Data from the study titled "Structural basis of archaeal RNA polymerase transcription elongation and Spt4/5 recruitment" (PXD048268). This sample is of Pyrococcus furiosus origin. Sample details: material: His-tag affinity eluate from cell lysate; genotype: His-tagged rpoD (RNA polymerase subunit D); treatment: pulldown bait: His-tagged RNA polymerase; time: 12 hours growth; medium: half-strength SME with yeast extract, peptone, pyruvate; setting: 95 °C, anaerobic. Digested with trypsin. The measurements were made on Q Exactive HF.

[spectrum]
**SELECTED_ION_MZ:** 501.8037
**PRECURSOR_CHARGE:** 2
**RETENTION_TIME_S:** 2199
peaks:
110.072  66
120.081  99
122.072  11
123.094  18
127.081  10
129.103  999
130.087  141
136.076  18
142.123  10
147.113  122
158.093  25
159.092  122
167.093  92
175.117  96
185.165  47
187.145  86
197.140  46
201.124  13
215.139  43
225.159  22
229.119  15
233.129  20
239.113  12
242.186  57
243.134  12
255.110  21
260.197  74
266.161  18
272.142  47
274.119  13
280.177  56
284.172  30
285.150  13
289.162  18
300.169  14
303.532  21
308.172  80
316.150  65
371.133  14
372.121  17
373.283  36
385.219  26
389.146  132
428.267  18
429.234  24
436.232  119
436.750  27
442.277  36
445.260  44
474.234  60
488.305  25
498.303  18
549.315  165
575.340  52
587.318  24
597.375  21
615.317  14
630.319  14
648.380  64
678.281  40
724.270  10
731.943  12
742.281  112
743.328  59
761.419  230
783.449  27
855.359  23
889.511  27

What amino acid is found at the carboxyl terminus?
Lysine, written K.

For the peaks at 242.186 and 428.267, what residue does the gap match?
Spacing 186.081 -> tryptophan (W), residue mass 186.079.

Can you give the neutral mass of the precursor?
With 1.00728 as the proton mass, (m/z − 1.00728) × 2 = 1001.593 Da.

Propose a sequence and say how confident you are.
LKWSDLIK
Estimated confidence: firm

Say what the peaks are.
129.103 -> y1-H2O, 130.087 -> y1-NH3, 147.113 -> y1, 159.092 -> imm W, 225.159 -> b2-NH3, 242.186 -> b2, 260.197 -> y2, 316.150 -> int(SDL), 371.133 -> int(WSD-H2O), 373.283 -> y3, 389.146 -> int(WSD), 428.267 -> b3, 429.234 -> int(SDLI), 436.750 -> y7-NH3 2+, 445.260 -> y7 2+, 488.305 -> y4, 575.340 -> y5, 630.319 -> b5, 761.419 -> y6, 889.511 -> y7

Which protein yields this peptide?
DNA-directed RNA polymerase subunit beta (PF1564, Q8U0M3), residues 599 to 606.

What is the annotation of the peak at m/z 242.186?
m/z 242.186 is due to b2, that is, the first 2 residues (LK), charge 1+.

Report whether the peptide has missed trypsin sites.
It contains 1, located after K2.